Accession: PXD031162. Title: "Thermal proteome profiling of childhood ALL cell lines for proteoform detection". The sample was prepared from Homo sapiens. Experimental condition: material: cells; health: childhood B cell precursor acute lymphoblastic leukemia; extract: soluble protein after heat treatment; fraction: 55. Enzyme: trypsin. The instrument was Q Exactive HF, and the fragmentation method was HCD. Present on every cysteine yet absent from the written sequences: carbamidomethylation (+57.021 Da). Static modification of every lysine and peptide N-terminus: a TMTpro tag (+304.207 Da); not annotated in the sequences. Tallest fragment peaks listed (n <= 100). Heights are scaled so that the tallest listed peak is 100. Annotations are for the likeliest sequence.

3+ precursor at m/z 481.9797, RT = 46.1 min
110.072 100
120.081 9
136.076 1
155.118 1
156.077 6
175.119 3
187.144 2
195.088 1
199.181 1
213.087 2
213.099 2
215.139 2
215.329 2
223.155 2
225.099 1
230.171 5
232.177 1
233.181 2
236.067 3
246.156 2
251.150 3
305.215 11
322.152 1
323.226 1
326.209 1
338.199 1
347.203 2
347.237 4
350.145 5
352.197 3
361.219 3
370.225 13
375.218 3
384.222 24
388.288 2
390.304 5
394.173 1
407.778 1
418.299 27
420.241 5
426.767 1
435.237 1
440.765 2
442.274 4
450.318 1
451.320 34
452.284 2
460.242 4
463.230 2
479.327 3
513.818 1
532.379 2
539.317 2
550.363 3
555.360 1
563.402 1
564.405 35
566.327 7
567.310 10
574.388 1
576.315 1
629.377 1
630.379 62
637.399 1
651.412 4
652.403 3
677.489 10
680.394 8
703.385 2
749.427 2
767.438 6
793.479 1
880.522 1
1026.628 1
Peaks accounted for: 110.072: H immonium, 630.379: b3, 564.405: y2, 451.320: y1, 418.299: b1, 384.222: b4(2+), 305.215: whole tag, 677.489: y3, 767.438: b4, 390.304: a1, 350.145: int. PDH, 375.218: b4-H2O(2+), 251.150: int. HL, 440.765: b5(2+), 463.230: int. PDHL, 749.427: b4-H2O, 223.155: int. HL-CO, 213.087: int. PD, 513.818: y6(2+), 407.778: y4(2+), 576.315: int. PDHLI, 880.522: b5, 1026.628: y6
Interpretation: LPDHLIK (0.98)
Protein: Lysosomal acid lipase/cholesteryl ester hydrolase (LIPA, P38571)
Species: Homo sapiens
Precursor neutral mass: 1442.917 Da
Order taken from the database: P2-D3